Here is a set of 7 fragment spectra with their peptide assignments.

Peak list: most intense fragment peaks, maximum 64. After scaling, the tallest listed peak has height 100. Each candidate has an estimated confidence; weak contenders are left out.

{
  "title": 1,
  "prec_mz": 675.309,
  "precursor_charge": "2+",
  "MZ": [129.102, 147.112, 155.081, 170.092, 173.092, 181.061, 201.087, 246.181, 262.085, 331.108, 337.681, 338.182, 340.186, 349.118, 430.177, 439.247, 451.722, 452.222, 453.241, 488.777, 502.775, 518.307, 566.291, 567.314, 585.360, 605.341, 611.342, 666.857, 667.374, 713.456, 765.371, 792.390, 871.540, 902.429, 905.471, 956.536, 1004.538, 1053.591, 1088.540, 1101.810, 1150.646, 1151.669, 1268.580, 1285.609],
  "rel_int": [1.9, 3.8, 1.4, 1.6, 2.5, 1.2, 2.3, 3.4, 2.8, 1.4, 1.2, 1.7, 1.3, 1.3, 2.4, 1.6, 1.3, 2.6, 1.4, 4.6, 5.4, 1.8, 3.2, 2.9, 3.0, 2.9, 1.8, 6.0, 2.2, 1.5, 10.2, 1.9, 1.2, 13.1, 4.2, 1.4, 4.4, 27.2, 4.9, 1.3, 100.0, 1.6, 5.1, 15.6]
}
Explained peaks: 518.307 is y4 | 605.341 is y5 | 765.371 is y6 | 902.429 is y7 | 451.722 is y7^2+ | 1088.540 is y9 | 262.085 is b2 | 349.118 is b3 | 331.108 is b3-H2O | 430.177 is b4-H2O
Candidates:
#1 NM[Oxidation]SVHC[Carbamidomethyl]SPVFR: confident, 99%
Neutral mass: 1348.603 Da

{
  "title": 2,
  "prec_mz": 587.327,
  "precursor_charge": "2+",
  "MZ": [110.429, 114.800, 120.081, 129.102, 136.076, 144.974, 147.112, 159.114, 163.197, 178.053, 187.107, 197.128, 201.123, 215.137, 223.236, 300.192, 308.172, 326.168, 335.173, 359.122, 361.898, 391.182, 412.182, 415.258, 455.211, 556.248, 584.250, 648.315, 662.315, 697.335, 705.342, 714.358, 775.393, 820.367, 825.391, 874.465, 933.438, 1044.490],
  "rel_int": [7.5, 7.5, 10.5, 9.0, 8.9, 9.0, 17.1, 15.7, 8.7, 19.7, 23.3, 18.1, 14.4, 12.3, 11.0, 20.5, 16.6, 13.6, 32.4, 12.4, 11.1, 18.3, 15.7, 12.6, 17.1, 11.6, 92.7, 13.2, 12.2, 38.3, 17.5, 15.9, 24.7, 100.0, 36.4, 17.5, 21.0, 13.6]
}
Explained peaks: 147.112 is y1 | 662.315 is y7 | 775.393 is y8 | 874.465 is y9 | 187.107 is b2 | 300.192 is b3 | 129.102 is y1-H2O | 159.114 is a2
Candidates:
#1 SVLVLGDNATGK: fairly confident, 90%
Neutral mass: 1172.639 Da

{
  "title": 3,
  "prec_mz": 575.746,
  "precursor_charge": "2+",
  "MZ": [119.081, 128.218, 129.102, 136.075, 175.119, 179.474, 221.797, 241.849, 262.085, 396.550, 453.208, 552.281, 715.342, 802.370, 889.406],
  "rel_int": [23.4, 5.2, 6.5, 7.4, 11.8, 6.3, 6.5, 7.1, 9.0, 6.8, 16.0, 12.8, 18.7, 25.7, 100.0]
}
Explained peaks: 175.119 is y1 | 453.208 is y3 | 552.281 is y4 | 715.342 is y5 | 802.370 is y6 | 889.406 is y7 | 262.085 is b2 | 136.075 is imm Y
Candidates:
#1 TC[Carbamidomethyl]SSYVYDR: confident, 99%
Neutral mass: 1149.477 Da

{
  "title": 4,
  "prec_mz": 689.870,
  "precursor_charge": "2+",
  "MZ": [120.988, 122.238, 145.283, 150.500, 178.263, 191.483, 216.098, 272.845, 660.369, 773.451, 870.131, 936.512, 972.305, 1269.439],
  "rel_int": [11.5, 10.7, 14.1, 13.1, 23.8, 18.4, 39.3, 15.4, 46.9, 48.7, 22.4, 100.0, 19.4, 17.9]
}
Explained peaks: 660.369 is y6 | 773.451 is y7 | 936.512 is y8 | 216.098 is b2
Candidates:
#1 TNNLYIVSTTPR: fairly confident, 90%
Neutral mass: 1377.725 Da

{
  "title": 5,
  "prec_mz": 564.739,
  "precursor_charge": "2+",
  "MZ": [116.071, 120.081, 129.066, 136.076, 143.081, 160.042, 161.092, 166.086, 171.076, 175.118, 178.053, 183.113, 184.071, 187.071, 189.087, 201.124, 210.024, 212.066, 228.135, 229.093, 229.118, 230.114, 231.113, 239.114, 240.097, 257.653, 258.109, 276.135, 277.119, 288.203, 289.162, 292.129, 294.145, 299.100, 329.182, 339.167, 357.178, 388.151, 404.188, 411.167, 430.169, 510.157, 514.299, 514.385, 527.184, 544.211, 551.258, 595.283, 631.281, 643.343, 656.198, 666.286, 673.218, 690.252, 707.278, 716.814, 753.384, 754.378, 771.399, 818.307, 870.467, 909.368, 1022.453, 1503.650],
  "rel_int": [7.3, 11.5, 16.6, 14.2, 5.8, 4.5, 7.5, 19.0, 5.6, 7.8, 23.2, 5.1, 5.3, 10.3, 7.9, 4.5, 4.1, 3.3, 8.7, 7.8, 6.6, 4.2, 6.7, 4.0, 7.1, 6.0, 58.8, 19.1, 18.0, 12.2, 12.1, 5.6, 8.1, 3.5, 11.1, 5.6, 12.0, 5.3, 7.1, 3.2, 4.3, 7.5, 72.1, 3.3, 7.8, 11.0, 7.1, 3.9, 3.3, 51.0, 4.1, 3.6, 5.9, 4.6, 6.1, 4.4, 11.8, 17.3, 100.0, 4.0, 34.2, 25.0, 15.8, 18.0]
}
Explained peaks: 166.086 is y1 | 294.145 is y2 | 229.093 is b2 | 430.169 is b4 | 544.211 is b5 | 707.278 is b6 | 276.135 is y2-H2O | 277.119 is y2-NH3 | 212.066 is b2-NH3 | 299.100 is b3-NH3 | 527.184 is b5-NH3 | 690.252 is b6-NH3 | 818.307 is b7-NH3 | 120.081 is imm F | 136.076 is imm Y
Candidates:
#1 NNSNNYQQF: fairly confident, 90%
Neutral mass: 1127.463 Da

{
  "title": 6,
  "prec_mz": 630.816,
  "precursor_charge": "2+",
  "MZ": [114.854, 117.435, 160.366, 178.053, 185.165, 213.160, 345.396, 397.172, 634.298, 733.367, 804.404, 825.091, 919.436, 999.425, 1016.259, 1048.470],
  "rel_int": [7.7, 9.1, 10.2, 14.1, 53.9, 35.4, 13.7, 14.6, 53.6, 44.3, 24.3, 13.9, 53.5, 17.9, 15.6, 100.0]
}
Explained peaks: 634.298 is y5 | 733.367 is y6 | 804.404 is y7 | 919.436 is y8 | 1048.470 is y9 | 213.160 is b2 | 185.165 is a2
Candidates:
#1 VLEDAVAEVC[Carbamidomethyl]R: confident, 99%
Neutral mass: 1259.617 Da

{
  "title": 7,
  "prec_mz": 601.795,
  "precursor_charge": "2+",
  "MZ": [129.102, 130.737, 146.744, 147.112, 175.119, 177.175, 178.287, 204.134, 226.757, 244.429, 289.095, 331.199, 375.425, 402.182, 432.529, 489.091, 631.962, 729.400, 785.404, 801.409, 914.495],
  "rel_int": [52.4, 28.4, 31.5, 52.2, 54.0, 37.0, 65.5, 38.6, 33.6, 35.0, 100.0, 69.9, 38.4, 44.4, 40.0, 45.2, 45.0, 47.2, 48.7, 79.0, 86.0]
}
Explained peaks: 147.112 is y1 | 331.199 is y3 | 801.409 is y7 | 914.495 is y8 | 289.095 is b2 | 402.182 is b3 | 129.102 is y1-H2O
Candidates:
#1 C[Carbamidomethyl]QLVQQDPSK: fairly confident, 90%
Neutral mass: 1201.575 Da

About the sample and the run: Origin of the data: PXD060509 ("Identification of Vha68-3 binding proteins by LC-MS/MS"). The origin of the sample is Drosophila melanogaster. Experimental condition: strain: S2 cell line; material: cells; extract: anti-HA immunoprecipitate, in-gel digest. The protease used was trypsin. MS used: Orbitrap Fusion Lumos. Processing: isotope clusters collapsed and converted to charge 1; other peaks left as measured.